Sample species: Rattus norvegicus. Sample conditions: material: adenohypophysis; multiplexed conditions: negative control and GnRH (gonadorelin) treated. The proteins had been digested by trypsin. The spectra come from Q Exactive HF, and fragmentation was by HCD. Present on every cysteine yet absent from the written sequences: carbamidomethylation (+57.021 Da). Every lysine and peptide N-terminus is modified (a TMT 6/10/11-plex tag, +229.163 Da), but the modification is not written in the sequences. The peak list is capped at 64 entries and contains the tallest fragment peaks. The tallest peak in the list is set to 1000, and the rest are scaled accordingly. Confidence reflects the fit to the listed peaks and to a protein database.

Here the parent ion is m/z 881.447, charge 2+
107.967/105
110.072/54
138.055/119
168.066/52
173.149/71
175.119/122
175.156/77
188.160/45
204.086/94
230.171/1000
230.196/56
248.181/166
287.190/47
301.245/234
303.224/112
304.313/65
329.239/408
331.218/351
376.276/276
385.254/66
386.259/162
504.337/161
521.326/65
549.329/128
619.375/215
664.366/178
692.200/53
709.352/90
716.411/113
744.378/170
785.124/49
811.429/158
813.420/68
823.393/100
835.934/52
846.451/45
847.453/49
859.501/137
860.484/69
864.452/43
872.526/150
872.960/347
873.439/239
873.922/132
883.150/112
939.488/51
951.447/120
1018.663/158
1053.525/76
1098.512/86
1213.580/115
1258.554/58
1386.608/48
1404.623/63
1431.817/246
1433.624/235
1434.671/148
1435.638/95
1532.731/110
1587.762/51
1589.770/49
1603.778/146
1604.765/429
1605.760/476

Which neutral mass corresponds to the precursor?
In daltons, 1760.879, from (m/z − 1.00728) × 2.

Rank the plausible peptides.
  VGYCNQFCQK | confident, 99%

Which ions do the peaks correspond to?
230.171 whole tag, 301.245 a1+, 329.239 b1+, 376.276 y1+, 386.259 b2+, 504.337 y2+, 521.326 a3+, 549.329 b3+, 664.366 y3+, 709.352 b4+, 811.429 y4+, 823.393 b5+, 939.488 y5+, 951.447 b6+, 1053.525 y6+, 1098.512 b7+, 1213.580 y7+, 1258.554 b8+, 1386.608 b9+, 1433.624 y9+

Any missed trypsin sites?
Count: 0.

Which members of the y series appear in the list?
y1, y2, y3, y4, y5, y6, y7 and y9.

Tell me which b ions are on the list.
b1, b2, b3, b4, b5, b6, b7, b8 and b9.